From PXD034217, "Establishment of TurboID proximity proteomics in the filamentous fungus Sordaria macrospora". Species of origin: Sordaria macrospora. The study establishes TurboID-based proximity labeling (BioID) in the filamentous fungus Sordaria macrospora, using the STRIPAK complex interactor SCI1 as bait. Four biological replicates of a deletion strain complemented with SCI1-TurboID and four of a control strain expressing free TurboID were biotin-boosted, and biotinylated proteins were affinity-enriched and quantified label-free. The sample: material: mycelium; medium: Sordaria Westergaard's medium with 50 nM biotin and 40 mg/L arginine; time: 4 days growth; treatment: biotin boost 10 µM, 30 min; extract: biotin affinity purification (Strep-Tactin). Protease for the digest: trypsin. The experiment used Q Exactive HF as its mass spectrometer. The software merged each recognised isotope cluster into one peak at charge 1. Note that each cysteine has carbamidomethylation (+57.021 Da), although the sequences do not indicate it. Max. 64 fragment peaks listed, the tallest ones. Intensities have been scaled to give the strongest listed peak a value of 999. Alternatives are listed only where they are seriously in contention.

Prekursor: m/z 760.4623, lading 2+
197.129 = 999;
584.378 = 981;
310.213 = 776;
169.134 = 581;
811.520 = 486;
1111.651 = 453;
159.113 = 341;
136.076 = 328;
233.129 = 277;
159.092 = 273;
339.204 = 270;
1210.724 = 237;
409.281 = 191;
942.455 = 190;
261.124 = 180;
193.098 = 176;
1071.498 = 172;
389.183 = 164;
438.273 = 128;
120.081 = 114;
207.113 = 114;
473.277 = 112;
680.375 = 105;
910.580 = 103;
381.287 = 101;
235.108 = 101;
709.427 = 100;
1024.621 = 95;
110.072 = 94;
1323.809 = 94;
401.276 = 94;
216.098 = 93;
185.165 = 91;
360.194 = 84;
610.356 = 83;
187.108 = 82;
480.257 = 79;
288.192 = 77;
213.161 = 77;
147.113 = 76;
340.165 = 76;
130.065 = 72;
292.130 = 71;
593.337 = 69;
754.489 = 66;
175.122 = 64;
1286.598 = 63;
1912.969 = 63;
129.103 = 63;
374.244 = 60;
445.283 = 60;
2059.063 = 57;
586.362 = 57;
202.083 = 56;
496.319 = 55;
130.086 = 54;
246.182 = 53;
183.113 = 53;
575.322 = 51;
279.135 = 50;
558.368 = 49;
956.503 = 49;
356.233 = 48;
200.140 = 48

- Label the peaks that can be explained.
  129.103 y1-H2O; 130.086 y1-NH3; 147.113 y1; 159.113 VS-CO internal; 169.134 a2; 185.165 VI-CO internal; 187.108 VS internal; 197.129 b2; 202.083 SN internal; 213.161 VI internal; 246.182 y2; 310.213 b3; 339.204 PLQ internal; 356.233 y3-H2O; 374.244 y3; 381.287 a4; 409.281 b4; 438.273 PLQV internal; 496.319 b5; 584.378 y5; 593.337 b6-NH3; 610.356 b6; 709.427 b7; 754.489 y7; 811.520 y8; 910.580 y9; 1024.621 y10; 1111.651 y11; 1210.724 y12; 1323.809 y13

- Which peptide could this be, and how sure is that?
  PVIVSNVGGIPLQVK
Est. probability: 99%

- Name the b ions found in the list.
  b2, b3, b4, b5, b6 and b7.

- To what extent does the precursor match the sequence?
  Theory gives m/z 760.4640; the error is then -2.2 ppm.